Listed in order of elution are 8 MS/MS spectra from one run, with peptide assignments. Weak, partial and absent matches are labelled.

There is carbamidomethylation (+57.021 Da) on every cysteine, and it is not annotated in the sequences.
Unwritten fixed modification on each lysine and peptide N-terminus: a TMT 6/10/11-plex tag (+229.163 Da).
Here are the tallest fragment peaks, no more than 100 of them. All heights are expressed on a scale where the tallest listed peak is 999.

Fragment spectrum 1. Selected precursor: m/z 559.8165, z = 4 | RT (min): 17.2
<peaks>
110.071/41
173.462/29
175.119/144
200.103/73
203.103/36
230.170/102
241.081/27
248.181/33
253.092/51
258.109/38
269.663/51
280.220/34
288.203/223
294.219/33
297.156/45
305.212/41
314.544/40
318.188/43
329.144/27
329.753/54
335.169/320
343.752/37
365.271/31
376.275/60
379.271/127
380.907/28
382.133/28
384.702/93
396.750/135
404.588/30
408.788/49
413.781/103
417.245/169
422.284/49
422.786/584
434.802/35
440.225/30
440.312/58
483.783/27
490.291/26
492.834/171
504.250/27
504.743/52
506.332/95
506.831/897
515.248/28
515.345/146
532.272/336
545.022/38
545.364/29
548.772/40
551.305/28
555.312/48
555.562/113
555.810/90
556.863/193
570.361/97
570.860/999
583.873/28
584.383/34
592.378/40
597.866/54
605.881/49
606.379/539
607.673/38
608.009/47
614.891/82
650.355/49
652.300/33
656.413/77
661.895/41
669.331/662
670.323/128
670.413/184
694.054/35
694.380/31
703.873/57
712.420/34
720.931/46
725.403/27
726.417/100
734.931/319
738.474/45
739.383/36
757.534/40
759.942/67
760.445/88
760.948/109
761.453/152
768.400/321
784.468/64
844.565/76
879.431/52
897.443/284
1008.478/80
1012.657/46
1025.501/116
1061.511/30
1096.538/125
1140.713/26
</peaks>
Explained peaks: 175.119 -> y1, 288.203 -> y2, 417.245 -> y3, 532.272 -> y4, 669.331 -> y5, 335.169 -> y5 2+, 768.400 -> y6, 384.702 -> y6 2+, 897.443 -> y7, 1025.501 -> y8, 1096.538 -> y9, 548.772 -> y9 2+, 294.219 -> b1 2+, 343.752 -> b2 2+, 757.534 -> b3, 379.271 -> b3 2+, 844.565 -> b4, 422.786 -> b4 2+, 1012.657 -> b6, 506.831 -> b6 2+, 1140.713 -> b7, 570.860 -> b7 2+, 606.379 -> b8 2+, 670.413 -> b9 2+, 734.931 -> b10 2+, 784.468 -> b11 2+, 650.355 -> b14 3+, 515.248 -> y4-NH3, 652.300 -> y5-NH3, 879.431 -> y7-H2O, 1008.478 -> y8-NH3, 504.250 -> y8-H2O 2+, 504.743 -> y8-NH3 2+, 413.781 -> b4-H2O 2+, 597.866 -> b8-NH3 2+, 661.895 -> b9-NH3 2+, 726.417 -> b10-NH3 2+, 555.312 -> precursor-H2O 4+, 555.562 -> precursor-NH3 4+, 200.103 -> AQ internal, 253.092 -> HD internal, 258.109 -> QE internal, 297.156 -> PAQ internal, 329.144 -> AQE internal, 382.133 -> HDE internal, 110.071 -> immonium H, 230.170 -> cleaved tag, 555.810 -> precursor-NH3 4+ M+1
Suggested sequence: KVASPAQAQEVHDELR (firm)
Cleavages seen: 14 of 15
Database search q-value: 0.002

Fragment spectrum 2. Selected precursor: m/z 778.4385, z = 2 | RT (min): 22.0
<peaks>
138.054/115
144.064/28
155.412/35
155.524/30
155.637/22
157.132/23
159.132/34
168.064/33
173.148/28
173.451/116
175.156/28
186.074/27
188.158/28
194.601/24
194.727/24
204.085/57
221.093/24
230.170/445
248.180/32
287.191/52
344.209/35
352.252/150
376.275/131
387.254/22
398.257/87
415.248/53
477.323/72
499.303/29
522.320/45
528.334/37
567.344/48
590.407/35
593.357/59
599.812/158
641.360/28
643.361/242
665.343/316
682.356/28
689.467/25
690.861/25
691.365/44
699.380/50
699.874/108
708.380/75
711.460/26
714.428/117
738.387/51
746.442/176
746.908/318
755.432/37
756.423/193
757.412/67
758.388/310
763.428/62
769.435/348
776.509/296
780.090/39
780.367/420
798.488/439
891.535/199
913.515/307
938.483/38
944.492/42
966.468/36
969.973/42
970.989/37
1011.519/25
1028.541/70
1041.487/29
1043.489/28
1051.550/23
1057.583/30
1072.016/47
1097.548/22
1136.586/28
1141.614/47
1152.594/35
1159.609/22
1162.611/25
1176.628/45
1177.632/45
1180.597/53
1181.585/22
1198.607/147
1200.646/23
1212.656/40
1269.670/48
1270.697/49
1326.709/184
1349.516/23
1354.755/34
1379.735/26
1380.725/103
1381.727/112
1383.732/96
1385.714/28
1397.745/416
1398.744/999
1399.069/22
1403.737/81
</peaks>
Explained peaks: 376.275 -> y1, 477.323 -> y2, 590.407 -> y3, 689.467 -> y4, 776.509 -> y5, 913.515 -> y6, 1028.541 -> y7, 1141.614 -> y8, 1212.656 -> y9, 1269.670 -> y10, 287.191 -> b1, 344.209 -> b2, 415.248 -> b3, 528.334 -> b4, 643.361 -> b5, 780.367 -> b6, 966.468 -> b8, 1180.597 -> b10, 1011.519 -> y7-NH3, 387.254 -> a3, 769.435 -> precursor-H2O 2+, 230.170 -> cleaved tag
Suggested sequence: GGAIDDSVITK, carrying a sodium ion in place of a proton (+21.982 Da) at an undetermined site (good)

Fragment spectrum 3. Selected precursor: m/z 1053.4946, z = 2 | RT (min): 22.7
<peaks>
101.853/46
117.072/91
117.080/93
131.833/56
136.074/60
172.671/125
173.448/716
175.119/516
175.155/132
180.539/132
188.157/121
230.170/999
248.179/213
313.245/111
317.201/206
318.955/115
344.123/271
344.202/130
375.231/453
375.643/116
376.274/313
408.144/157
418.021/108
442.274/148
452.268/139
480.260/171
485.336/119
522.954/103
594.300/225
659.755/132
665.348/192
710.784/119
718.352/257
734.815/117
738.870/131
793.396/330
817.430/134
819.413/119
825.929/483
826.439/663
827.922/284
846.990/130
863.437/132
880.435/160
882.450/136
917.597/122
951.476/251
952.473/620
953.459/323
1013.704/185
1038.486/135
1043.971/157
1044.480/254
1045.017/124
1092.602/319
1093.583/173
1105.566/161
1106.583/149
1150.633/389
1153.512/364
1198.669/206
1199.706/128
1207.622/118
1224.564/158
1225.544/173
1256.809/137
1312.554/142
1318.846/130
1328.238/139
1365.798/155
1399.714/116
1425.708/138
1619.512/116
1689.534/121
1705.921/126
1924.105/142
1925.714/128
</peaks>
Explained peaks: 175.119 -> y1, 375.231 -> y3, 718.352 -> y6, 952.473 -> y8, 1225.544 -> y11, 1312.554 -> y12, 317.201 -> b1, 480.260 -> b2, 594.300 -> b3, 665.348 -> b4, 793.396 -> b5, 880.435 -> b6, 951.476 -> b7, 1038.486 -> b8, 1153.512 -> b9, 1224.564 -> b10, 452.268 -> a2, 1043.971 -> precursor-H2O 2+, 1044.480 -> precursor-NH3 2+, 344.123 -> PMD internal, 136.074 -> immonium Y, 230.170 -> cleaved tag
Suggested sequence: SYNAQSASDAYPMDISR at M+1 (firm)
Cleavages seen: 13 of 16
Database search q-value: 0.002

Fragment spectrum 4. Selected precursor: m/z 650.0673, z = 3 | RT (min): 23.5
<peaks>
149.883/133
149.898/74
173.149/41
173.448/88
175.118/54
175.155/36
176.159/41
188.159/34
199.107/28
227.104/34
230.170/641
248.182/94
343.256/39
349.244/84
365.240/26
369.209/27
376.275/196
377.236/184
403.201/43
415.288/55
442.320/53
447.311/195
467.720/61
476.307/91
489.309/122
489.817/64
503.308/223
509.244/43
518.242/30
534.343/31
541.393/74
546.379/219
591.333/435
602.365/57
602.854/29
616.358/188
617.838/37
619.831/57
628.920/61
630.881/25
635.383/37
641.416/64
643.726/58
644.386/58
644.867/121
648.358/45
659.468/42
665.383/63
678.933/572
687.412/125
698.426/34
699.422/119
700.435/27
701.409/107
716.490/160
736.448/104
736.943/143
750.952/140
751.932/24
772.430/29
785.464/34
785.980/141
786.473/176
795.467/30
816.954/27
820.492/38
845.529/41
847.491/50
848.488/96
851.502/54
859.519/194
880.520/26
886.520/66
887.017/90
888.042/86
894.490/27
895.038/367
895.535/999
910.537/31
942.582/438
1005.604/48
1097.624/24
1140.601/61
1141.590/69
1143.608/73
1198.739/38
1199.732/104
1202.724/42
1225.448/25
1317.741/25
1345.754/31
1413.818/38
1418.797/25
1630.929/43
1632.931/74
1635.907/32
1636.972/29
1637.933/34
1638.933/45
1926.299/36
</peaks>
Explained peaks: 376.275 -> y1, 447.311 -> y2, 546.379 -> y3, 659.468 -> y4, 716.490 -> y5, 845.529 -> y6, 942.582 -> y7, 678.933 -> y9 2+, 736.448 -> y10 2+, 785.980 -> y11 2+, 377.236 -> b1, 476.307 -> b2, 591.333 -> b3, 648.358 -> b4, 1005.604 -> b5, 503.308 -> b5 2+, 616.358 -> b7 2+, 644.867 -> b8 2+, 701.409 -> b9 2+, 750.952 -> b10 2+, 786.473 -> b11 2+, 641.416 -> y8-H2O 2+, 349.244 -> a1, 643.726 -> precursor-H2O 3+, 199.107 -> PE-CO internal, 227.104 -> PE internal, 415.288 -> GK internal, 230.170 -> cleaved tag, 736.943 -> y10 2+ M+1
Suggested sequence: FVN[+0.9840]GKPEGIVAK at M+1 (good)
Cleavages seen: 11 of 11

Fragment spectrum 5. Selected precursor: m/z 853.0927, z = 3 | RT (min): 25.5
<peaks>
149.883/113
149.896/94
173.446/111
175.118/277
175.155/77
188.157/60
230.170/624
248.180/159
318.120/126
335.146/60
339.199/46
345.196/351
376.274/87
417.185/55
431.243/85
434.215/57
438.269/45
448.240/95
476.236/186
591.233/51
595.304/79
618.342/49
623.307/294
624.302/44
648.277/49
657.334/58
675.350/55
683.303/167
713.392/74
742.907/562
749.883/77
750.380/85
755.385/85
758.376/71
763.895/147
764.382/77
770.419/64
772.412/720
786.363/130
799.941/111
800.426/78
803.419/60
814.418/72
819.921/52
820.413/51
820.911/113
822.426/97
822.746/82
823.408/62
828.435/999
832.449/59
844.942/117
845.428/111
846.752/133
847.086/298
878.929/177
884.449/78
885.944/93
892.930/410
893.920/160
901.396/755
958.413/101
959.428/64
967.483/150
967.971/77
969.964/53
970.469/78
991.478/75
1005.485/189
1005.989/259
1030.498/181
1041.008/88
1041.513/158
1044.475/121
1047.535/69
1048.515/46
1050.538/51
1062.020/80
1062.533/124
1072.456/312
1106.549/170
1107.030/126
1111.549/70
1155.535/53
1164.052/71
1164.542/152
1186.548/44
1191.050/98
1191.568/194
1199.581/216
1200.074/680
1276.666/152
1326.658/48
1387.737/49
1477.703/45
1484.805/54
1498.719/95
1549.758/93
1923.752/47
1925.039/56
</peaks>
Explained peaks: 175.118 -> y1, 335.146 -> y2, 434.215 -> y3, 618.342 -> y5, 675.350 -> y6, 772.412 -> y7, 1030.498 -> y9, 1387.737 -> y10, 1484.805 -> y11, 742.907 -> y11 2+, 799.941 -> y12 2+, 828.435 -> y13 2+, 885.944 -> y14 2+, 967.483 -> y15 2+, 1041.008 -> y16 2+, 1106.549 -> y17 2+, 345.196 -> b1, 476.236 -> b2, 623.307 -> b3, 786.363 -> b4, 901.396 -> b5, 958.413 -> b6, 1072.456 -> b7, 763.895 -> b9 2+, 892.930 -> b11 2+, 969.964 -> b13 2+, 1005.485 -> b14 2+, 1062.020 -> b15 2+, 1111.549 -> b16 2+, 1191.568 -> b17 2+, 318.120 -> y2-NH3, 417.185 -> y3-NH3, 755.385 -> y7-NH3, 819.921 -> y13-NH3 2+, 448.240 -> a2, 595.304 -> a3, 758.376 -> a4, 846.752 -> precursor-H2O 3+, 847.086 -> precursor-NH3 3+, 339.199 -> PGAI internal, 438.269 -> PGAIV internal, 230.170 -> cleaved tag, 970.469 -> b13 2+ M+1, 1005.989 -> b14 2+ M+1, 1041.513 -> y16 2+ M+1
Suggested sequence: DMFYDGNPKEEPGAIVCR at M+1 (firm)
Cleavages seen: 16 of 17
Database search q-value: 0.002

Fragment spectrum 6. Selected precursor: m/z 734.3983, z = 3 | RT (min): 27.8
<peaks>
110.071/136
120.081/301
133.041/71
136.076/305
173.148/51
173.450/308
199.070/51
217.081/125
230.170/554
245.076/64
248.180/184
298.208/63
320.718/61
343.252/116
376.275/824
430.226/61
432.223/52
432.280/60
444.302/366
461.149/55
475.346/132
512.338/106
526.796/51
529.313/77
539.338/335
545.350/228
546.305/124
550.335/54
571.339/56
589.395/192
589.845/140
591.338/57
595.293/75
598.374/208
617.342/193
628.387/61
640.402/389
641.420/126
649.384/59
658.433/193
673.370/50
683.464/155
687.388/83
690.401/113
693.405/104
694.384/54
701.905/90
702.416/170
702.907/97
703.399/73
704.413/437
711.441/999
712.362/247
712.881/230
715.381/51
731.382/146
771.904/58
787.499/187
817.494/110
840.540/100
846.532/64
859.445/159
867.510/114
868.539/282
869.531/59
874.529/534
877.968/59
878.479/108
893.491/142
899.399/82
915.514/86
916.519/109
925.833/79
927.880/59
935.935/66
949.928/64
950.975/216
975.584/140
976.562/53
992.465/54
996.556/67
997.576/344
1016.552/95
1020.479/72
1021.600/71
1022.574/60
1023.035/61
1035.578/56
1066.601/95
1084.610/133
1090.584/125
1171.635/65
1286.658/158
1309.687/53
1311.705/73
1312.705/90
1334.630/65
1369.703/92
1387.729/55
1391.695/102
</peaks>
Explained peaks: 376.275 -> y1, 539.338 -> y2, 867.510 -> y6, 343.252 -> b1, 444.302 -> b2, 598.374 -> b4, 874.529 -> b6, 975.584 -> b7, 1090.584 -> b8, 1391.695 -> b11, 693.405 -> y4-H2O, 694.384 -> y4-NH3, 846.532 -> a6, 461.149 -> TDEN[+0.9840] internal, 136.076 -> immonium Y, 230.170 -> cleaved tag
Suggested sequence: ITPGLYTDEN[+0.9840]GVATYK (good) or ITPGLYTDENGVATYK at M+1 (speculative)
Cleavages seen: 10 of 15

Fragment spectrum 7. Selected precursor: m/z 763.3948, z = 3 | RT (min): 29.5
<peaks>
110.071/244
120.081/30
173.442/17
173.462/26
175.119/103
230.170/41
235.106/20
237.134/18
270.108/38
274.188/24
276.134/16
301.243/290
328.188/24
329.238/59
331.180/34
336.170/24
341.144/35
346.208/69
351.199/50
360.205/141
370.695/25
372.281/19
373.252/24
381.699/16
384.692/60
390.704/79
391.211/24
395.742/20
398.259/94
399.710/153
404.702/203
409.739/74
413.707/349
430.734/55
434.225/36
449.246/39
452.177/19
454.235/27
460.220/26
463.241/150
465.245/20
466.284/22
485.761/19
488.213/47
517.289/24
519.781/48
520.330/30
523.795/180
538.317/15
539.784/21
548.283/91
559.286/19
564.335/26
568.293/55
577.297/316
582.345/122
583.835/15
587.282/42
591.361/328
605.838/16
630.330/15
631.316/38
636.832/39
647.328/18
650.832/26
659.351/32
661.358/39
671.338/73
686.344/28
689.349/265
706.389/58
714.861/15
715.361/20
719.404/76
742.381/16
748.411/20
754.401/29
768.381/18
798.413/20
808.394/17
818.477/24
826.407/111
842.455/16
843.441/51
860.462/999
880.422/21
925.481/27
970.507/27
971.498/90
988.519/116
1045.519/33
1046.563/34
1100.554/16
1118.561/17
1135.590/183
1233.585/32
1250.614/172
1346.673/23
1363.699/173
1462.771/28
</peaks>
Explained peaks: 175.119 -> y1, 274.188 -> y2, 373.252 -> y3, 591.361 -> y5, 706.389 -> y6, 860.462 -> y8, 430.734 -> y8 2+, 988.519 -> y9, 1135.590 -> y10, 568.293 -> y10 2+, 1250.614 -> y11, 1363.699 -> y12, 1462.771 -> y13, 329.238 -> b1, 689.349 -> b4, 826.407 -> b5, 413.707 -> b5 2+, 925.481 -> b6, 463.241 -> b6 2+, 519.781 -> b7 2+, 577.297 -> b8 2+, 650.832 -> b9 2+, 714.861 -> b10 2+, 842.455 -> y8-H2O, 843.441 -> y8-NH3, 970.507 -> y9-H2O, 971.498 -> y9-NH3, 485.761 -> y9-H2O 2+, 1118.561 -> y10-NH3, 1233.585 -> y11-NH3, 1346.673 -> y12-NH3, 671.338 -> b4-H2O, 808.394 -> b5-H2O, 404.702 -> b5-H2O 2+, 454.235 -> b6-H2O 2+, 301.243 -> a1, 661.358 -> a4, 798.413 -> a5, 237.134 -> HV internal, 270.108 -> PGD internal, 276.134 -> FQ internal, 328.188 -> VLD internal, 341.144 -> PGDA internal, 465.245 -> HVLD internal, 488.213 -> DFQP internal, 587.282 -> PGDAFV internal, 110.071 -> immonium H, 120.081 -> immonium F, 230.170 -> cleaved tag, 715.361 -> b10 2+ M+1
Suggested sequence: VCP[+15.9949]SHVLDFQPGDAFVVR (fair)

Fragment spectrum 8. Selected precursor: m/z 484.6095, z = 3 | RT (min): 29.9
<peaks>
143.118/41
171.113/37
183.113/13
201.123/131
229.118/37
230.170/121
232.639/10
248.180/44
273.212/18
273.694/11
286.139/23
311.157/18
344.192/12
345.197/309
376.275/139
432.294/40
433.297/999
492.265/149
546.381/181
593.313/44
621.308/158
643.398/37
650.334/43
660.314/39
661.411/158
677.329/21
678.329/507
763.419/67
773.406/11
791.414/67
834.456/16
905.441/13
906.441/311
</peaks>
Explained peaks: 376.275 -> y1, 433.297 -> y2, 546.381 -> y3, 273.694 -> y3 2+, 661.411 -> y4, 345.197 -> b1, 492.265 -> b2, 621.308 -> b3, 678.329 -> b4, 791.414 -> b5, 906.441 -> b6, 643.398 -> y4-H2O, 660.314 -> b4-H2O, 773.406 -> b5-H2O, 593.313 -> a3, 650.334 -> a4, 763.419 -> a5, 143.118 -> GL-CO internal, 171.113 -> GL internal, 201.123 -> LD-CO internal, 229.118 -> LD internal, 286.139 -> GLD internal, 230.170 -> cleaved tag
Suggested sequence: N[+0.9840]FEGLDLGK (firm)
Cleavages seen: 8 of 8
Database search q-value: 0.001

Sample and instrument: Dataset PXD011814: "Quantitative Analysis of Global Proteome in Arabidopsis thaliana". Source organism: Arabidopsis thaliana. Conditions of this sample: material: seedling. Digestion enzyme: trypsin. How were the spectra acquired? On Q Exactive, using HCD.